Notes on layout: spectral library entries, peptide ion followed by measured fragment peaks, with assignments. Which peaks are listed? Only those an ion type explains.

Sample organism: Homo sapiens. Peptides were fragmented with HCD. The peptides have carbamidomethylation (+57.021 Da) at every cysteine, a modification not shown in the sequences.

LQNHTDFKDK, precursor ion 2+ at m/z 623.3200
110.072 45 H immonium
129.103 100 y1-H2O
130.087 35 y1-NH3
147.113 52 y1
225.124 34 b2-NH3
242.151 79 b2
244.129 13 y2-H2O
252.111 36 internal-NH
262.141 95 y2
468.185 14 internal-NHTD
493.252 17 b4
494.229 18 y8-NH3²⁺
502.743 16 y8²⁺
537.306 82 y4
550.264 17 b9²⁺
558.264 38 y9-NH3²⁺
614.317 63 prec-H2O²⁺
614.809 76 prec-NH3²⁺
652.329 40 y5
709.327 57 b6
753.377 75 y6
856.400 15 b7
890.439 53 y7
986.479 16 y8-H2O
987.470 19 y8-NH3
1004.486 99 y8
1099.520 18 b9
Estimated probability: 99%

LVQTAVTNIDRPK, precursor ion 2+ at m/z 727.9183
101.071 87 Q immonium
129.102 82 y1-H2O
147.113 34 y1
185.165 100 a2
213.159 43 b2
341.218 31 b3
400.266 34 y3
495.293 25 b5-H2O
513.302 48 b5
515.299 21 y4
612.838 37 y11-H2O²⁺
613.335 44 y11-NH3²⁺
621.848 20 y11²⁺
742.418 38 y6
843.467 92 y7
942.539 72 y8
1013.574 59 y9
1114.621 62 y10
1242.686 24 y11
Estimated probability: 99%